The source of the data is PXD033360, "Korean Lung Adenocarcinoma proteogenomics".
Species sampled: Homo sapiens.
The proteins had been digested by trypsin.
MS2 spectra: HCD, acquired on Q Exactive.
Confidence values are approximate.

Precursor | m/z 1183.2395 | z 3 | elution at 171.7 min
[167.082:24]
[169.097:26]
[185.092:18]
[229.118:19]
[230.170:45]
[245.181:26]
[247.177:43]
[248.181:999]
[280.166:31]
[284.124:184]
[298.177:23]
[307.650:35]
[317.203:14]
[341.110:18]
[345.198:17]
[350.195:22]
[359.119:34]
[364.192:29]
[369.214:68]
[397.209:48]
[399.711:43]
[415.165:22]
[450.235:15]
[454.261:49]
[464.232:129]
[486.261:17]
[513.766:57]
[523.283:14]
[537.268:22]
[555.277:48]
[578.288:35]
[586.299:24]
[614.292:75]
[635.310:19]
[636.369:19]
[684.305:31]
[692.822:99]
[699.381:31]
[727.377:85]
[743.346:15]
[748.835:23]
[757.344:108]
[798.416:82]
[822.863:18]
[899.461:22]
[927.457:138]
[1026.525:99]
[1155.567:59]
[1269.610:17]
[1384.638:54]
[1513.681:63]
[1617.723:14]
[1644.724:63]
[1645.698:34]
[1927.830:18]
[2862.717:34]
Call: [TMT6plex]-SHC[Carbamidomethyl]IAEVENDEMPADLPSLAADFVESK[TMT6plex]D
Reliability: 90%
Modified residues: a TMT 6/10/11-plex tag on the N-terminus, carbamidomethylation on C3 and a TMT 6/10/11-plex tag on K27; Bonds covered: 13 of 27; Source protein: Albumin (ALB, P02768); Protein positions: 311-338; Species: Homo sapiens; Cleavage: one end was not made by the enzyme; Residues the ladder does not order: P13-D15, L16-D28
Annotated peaks: 167.08 int. PS-H2O; 169.10 int. PA; 185.09 int. PS; 229.12 int. EV; 230.17 tag ion; 280.17 int. LPS-H2O; 284.12 int. PAD; 298.18 int. LPS; 307.65 b3²⁺; 317.20 b1; 341.11 int. END-H2O; 359.12 int. END; 364.19 b4²⁺; 369.21 int. PSLA; 397.21 int. PADL; 399.71 b5²⁺; 415.17 int. MPAD; 454.26 b2; 464.23 b6²⁺; 513.77 b7²⁺; 555.28 int. PSLAAD; 578.29 b8²⁺; 586.30 a3; 614.29 b3; 635.31 b9²⁺; 684.31 b10-NH3²⁺; 692.82 b10²⁺; 699.38 a4; 727.38 b4; 748.84 b11-NH3²⁺; 757.34 b11²⁺; 798.42 b5; 822.86 b12²⁺; 899.46 a6; 927.46 b6; 1026.53 b7; 1155.57 b8; 1269.61 b9; 1384.64 b10; 1513.68 b11; 1644.72 b12; 1927.83 b15